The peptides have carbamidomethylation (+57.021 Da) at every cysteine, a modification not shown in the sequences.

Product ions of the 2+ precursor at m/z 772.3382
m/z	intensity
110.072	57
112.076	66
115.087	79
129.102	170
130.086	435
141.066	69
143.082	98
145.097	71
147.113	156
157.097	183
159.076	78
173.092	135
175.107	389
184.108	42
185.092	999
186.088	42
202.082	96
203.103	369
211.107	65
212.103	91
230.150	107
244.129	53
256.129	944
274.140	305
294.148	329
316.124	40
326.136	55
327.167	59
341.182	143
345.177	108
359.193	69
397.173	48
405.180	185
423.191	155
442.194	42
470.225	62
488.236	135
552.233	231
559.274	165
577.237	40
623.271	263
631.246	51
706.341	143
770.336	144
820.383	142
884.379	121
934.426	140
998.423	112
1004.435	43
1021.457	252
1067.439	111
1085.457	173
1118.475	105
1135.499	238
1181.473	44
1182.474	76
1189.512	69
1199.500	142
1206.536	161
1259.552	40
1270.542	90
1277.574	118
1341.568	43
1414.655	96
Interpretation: TTAANSNNFAEEM(+15.99)K
Estimated probability: 0.99
Molecular formula: C62H98N18O26S | Calculated mass: 1542.6620 Da | Precursor mass error: -0.1 ppm | Bond coverage: 12 of 13 | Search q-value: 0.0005 | Measured neutral mass: 1542.662 Da | Termini: one end was not made by the enzyme
Marked peaks: 185.092 (b2-H2O+); 256.129 (b3-H2O+); 130.086 (y1-NH3+); 175.107 (a2+); 203.103 (b2+); 294.148 (y2+); 274.140 (b3+); 623.271 (y5+); 1021.457 (y9-CH4SO+); 1135.499 (y10-CH4SO+); 552.233 (y4+); 405.180 (y3-H2O+); 1085.457 (y9+); 129.102 (y1-H2O+); 559.274 (y5-CH4SO+); 1206.536 (y11-CH4SO+); 147.113 (y1+); 423.191 (y3+); 770.336 (y6+); 706.341 (y6-CH4SO+); 820.383 (y7-CH4SO+); 1199.500 (y10+); 934.426 (y8-CH4SO+); 488.236 (y4-CH4SO+); 173.092 (TA internal); 884.379 (y7+); 1277.574 (y12-CH4SO+); 998.423 (y8+); 1067.439 (y9-H2O+); 345.177 (b4+); 230.150 (y2-CH4SO+); 143.082 (AA internal); 202.082 (NS internal); 1270.542 (y11+); 115.087 (AA-CO internal); 1182.474 (y10-NH3+); 145.097 (TA-CO internal); 359.193 (y3-CH4SO+); 327.167 (b4-H2O+); 244.129 (TAA internal); 1341.568 (y12+); 186.088 (AN internal); 442.194 (b5-NH3+); 316.124 (NSN internal)

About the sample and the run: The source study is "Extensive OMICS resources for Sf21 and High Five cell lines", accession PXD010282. The study covers Spodoptera frugiperda and Trichoplusia ni. Recorded for this sample: strain: Sf21; material: cells; extract: tryptic peptides, high pH reversed-phase prefractionated; method: MaxQuant Andromeda peak list, HCD FTMS. Protein digestion was performed with trypsin. Fragment m/z values are singly charged equivalents where a charge could be assigned, and as recorded otherwise.